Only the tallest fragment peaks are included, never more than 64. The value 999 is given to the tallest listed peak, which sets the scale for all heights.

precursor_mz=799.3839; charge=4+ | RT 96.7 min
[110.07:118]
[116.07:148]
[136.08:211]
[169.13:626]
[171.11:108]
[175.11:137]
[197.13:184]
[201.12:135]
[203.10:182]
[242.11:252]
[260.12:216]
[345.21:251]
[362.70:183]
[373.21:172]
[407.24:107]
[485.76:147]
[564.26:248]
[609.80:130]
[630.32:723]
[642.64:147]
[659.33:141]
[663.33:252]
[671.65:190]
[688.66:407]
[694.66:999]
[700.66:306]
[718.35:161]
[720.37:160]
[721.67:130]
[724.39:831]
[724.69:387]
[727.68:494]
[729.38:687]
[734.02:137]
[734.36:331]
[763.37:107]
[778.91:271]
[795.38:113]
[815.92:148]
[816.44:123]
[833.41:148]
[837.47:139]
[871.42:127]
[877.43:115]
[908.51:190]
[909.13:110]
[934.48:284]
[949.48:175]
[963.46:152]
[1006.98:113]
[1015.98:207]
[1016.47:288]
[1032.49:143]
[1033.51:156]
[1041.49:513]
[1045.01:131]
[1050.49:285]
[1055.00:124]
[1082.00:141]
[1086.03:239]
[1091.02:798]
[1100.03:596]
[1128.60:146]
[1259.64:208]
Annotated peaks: 564.26 y5, 663.33 y6 +V, 734.36 y7 +A, 934.48 y9 +SI, 203.10 b5 3+, 1015.98 b16 2+, 795.38 y15-NH3 2+, 1006.98 b16-H2O 2+, 110.07 Imm-H, 136.08 Imm-Y, 1016.47 b16 2+ M+1
Proposed peptide: KEHPDRFIEC[+57.0215]YIAEQNMVSIAVGC[+57.0215]ATR
Confidence in the match: 90%
Modified residues: carbamidomethylation on C10 and carbamidomethylation on C24; Calculated mass: 3193.5107 Da; Bond coverage: 6 of 26; Source protein: Transketolase (Tkt, P40142); Organism: Mus musculus; Neutral mass: 3193.506 Da
Likely co-fragmented peptide: TTGIVLDSGDGVTHNVPIYEGYALPHAIMR, 4+, precursor 799.91. Ions: 260.12 b3, 373.21 b4, 724.39 y6, 837.47 y7, 908.51 y8, 1128.60 y10

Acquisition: The sample analysed here came from Mus musculus. Recorded for this sample: genotype: wild type; health: healthy. Digestion: trypsin. Data were collected with HCD fragmentation on Q Exactive HF-X.